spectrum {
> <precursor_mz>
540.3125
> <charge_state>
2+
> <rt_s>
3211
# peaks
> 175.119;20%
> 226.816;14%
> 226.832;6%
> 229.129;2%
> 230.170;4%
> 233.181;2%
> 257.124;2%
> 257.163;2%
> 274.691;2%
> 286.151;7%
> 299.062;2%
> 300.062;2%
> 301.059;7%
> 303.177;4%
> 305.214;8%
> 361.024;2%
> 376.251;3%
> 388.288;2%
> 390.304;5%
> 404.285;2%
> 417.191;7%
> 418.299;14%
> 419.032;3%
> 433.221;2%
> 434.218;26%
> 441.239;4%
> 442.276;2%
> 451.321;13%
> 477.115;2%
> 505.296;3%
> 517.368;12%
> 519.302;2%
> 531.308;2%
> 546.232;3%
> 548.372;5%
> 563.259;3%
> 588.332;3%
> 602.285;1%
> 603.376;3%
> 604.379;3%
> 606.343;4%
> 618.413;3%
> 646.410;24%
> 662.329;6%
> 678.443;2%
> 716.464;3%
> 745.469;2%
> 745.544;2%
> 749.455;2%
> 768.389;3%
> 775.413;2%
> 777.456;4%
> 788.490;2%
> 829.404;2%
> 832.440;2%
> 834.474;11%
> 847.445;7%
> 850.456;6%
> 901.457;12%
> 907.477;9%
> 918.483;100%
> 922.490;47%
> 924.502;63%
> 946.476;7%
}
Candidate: [TMTpro]-LVEMGAR, high
Mods: a TMTpro tag on the N-terminus
Monoisotopic mass: 1078.6130 Da
Precursor error: -2.3 ppm
Intensity explained: 31%
Backbone bonds with an ion: 6 of 6
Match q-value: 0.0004
Measured neutral mass: 1078.610 Da
Explained peaks:
175.119  y1
229.129  y2-NH3
286.151  y3-NH3
303.177  y3
305.214  cleaved tag
390.304  a1
417.191  y4-NH3
418.299  b1
434.218  y4
517.368  b2
531.308  parent-H2O++
546.232  y5-NH3
563.259  y5
618.413  a3
646.410  b3
662.329  y6
749.455  a4
777.456  b4
834.474  b5

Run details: Proteolysis was carried out with trypsin. The spectra were recorded on Orbitrap Fusion Lumos.